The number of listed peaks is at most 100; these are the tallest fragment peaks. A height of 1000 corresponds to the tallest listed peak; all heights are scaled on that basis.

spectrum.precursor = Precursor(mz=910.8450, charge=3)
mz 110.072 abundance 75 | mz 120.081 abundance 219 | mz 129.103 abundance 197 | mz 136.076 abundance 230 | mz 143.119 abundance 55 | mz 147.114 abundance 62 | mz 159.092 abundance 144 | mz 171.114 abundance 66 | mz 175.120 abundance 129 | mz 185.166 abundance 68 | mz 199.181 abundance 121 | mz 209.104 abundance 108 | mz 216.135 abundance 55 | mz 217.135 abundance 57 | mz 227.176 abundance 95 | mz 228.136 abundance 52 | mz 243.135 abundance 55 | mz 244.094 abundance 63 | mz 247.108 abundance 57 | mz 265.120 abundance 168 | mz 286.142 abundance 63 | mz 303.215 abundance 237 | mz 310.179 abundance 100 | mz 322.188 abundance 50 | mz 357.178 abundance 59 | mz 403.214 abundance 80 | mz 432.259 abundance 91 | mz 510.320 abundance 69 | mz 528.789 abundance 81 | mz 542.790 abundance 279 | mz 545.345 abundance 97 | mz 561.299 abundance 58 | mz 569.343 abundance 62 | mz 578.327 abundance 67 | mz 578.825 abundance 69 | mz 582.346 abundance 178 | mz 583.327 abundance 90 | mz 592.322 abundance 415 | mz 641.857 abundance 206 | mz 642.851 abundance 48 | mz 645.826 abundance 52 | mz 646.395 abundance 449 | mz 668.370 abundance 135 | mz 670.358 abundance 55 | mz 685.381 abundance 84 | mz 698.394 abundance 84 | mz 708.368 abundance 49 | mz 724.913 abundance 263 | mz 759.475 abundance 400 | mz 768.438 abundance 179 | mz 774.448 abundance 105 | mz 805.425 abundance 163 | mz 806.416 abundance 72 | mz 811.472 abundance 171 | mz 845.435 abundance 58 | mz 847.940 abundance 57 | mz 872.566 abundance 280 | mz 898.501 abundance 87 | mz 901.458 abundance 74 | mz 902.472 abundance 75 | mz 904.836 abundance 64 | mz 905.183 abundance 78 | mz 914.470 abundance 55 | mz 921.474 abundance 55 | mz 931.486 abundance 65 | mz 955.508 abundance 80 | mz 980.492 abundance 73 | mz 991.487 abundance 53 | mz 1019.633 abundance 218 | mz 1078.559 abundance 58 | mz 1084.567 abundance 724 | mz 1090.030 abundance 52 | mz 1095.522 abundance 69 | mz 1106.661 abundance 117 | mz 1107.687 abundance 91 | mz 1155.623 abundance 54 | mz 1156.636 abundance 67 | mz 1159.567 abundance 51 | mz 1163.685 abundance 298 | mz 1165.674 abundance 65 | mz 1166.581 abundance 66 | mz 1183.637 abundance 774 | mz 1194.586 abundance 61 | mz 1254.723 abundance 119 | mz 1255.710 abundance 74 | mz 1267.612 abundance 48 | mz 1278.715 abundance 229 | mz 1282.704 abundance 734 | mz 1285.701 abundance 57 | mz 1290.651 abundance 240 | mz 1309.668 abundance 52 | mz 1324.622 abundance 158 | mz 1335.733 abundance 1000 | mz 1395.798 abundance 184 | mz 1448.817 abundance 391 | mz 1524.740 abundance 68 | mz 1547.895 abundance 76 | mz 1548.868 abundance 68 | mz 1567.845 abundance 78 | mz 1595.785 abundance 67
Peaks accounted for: {"y(1) +R": 175.120, "y(2) +K": 303.215, "y(3) +E": 432.259, "y(4) +L": 545.345, "y(5) +T": 646.395, "y(6) +I": 759.475, "y(7) +L": 872.566, "y(8) +F": 1019.633, "y(8)++": 510.320, "y(9) +S": 1106.661, "y(10) +G": 1163.685, "y(10)++": 582.346, "y(11) +D": 1278.715, "y(12) +G": 1335.733, "y(12)++": 668.370, "y(13) +I": 1448.817, "y(13)++": 724.913, "y(14) +V": 1547.895, "y(14)++": 774.448, "b(2) +GI": 171.114, "b(5) +LER": 569.343, "b(7) +LE": 811.472, "b(8) +S": 898.501, "b(10) +GE": 1084.567, "b(10)++": 542.790, "b(11) +V": 1183.637, "b(11)++": 592.322, "b(12) +V": 1282.704, "b(12)++": 641.857, "b(13) +I": 1395.798, "b(13)++": 698.394, "b(15) +GD": 1567.845, "b(17)-NH3++": 847.940, "b(18)-NH3++": 921.474, "a(2)": 143.119, "parent-H2O+++": 904.836, "int IL-CO": 199.181, "int IL": 227.176, "int LE": 243.135, "int GEV": 286.142, "F immonium": 120.081}
Shortlist:
1) GILERLESGEVVIGDGSFLITLEKR: almost certain
Mods: none
Mass error: +6.2 ppm
Explained intensity: 66%
Bond coverage: 19 of 24
Protein match: S-methylmethionine--homocysteine S-methyltransferase BHMT2 (BHMT2, Q9H2M3)
Taxon: Homo sapiens

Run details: organism=Homo sapiens. The digesting enzyme was trypsin. Note that fragmentation was by HCD.